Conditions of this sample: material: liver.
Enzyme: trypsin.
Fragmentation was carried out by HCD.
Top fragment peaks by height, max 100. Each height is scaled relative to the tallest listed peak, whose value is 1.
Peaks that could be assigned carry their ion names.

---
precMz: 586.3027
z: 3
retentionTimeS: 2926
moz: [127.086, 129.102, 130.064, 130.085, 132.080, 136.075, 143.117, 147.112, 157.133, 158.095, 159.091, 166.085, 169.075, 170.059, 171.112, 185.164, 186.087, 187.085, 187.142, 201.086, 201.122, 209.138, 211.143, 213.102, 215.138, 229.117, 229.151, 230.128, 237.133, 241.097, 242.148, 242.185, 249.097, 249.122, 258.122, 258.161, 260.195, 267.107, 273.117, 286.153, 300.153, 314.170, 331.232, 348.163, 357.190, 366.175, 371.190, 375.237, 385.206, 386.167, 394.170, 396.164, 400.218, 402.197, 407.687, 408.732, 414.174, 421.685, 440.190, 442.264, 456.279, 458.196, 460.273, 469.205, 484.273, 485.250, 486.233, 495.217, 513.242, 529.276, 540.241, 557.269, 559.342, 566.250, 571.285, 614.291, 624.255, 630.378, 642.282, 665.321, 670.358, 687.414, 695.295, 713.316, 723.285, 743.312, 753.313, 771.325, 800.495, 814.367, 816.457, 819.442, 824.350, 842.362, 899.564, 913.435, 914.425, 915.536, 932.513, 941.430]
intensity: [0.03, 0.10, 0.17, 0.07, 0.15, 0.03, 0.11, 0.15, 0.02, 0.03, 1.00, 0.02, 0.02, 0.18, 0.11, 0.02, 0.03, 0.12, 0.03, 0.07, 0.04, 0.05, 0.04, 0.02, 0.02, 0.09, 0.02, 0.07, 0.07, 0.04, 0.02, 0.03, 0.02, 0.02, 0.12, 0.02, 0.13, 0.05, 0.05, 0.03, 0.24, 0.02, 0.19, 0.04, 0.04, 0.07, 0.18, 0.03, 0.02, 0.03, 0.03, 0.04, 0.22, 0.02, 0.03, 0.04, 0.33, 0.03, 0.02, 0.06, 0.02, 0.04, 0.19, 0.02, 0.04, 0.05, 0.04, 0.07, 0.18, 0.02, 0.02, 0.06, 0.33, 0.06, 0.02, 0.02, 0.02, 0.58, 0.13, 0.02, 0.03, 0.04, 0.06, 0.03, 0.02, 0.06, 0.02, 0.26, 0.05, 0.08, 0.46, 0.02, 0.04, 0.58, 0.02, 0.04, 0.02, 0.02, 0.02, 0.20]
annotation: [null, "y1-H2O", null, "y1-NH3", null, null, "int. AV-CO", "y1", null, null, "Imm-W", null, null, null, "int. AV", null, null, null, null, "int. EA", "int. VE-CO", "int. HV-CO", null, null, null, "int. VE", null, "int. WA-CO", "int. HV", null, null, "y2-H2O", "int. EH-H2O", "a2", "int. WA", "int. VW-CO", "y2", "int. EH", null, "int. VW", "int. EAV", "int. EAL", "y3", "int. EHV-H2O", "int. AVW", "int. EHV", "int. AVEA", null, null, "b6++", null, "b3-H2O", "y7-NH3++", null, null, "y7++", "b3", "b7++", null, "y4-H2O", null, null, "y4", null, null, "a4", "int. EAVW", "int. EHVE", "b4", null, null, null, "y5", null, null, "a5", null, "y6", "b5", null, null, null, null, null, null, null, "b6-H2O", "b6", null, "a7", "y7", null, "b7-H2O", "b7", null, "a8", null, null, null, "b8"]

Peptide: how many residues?
Peptide length = 15 residues.

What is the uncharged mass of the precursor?
1755.886 Da [(m/z − 1.00728) × 3].

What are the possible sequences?
FEHVEEAVWAVEALK
Chance of being right: 99%
Alternatives: -

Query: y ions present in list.
y1, y2, y3, y4, y5, y6 and y7.

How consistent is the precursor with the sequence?
By calculation the m/z is 586.3017, which means an error of +1.8 ppm.

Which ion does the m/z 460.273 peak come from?
m/z 460.273 = y4; the last 4 residues (EALK), charge 1+.

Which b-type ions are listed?
b3, b4, b5, b6, b7 and b8.